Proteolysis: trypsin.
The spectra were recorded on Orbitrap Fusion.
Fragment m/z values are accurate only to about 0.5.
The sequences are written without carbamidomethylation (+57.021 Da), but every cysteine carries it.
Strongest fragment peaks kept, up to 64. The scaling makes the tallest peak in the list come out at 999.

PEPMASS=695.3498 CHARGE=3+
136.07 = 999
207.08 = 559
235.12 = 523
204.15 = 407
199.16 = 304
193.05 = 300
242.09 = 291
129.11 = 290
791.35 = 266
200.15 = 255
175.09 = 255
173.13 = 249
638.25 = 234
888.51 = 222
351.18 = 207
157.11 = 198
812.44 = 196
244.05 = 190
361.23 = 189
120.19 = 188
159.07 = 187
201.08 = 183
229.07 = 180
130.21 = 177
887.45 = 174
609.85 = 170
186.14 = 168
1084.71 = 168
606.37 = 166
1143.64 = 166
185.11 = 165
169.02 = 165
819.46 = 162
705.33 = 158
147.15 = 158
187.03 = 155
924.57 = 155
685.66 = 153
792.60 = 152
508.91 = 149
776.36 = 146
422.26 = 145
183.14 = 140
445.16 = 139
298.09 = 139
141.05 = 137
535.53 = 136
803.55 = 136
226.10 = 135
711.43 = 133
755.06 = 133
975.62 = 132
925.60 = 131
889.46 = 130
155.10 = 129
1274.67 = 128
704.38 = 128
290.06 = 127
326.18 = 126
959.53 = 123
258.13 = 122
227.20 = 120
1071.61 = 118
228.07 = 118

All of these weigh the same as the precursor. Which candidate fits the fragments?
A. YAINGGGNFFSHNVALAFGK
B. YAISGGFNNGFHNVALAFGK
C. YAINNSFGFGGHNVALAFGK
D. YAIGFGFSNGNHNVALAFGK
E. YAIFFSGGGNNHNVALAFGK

(C)
Matched b and y ion counts: 11 for A, 13 for B, 15 for C, 10 for D and 10 for E.

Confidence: high
Peak identities: {"136.07": "immonium Y", "207.08": "a2", "235.12": "b2", "204.15": "y2", "129.11": "y1-H2O", "638.25": "y13 2+", "351.18": "y3", "120.19": "immonium F", "186.14": "y2-H2O", "606.37": "y6", "819.46": "y8", "705.33": "y7", "147.15": "y1", "422.26": "y4", "445.16": "b4-NH3", "711.43": "y14 2+", "755.06": "y15 2+", "1274.67": "y13", "1071.61": "b10"}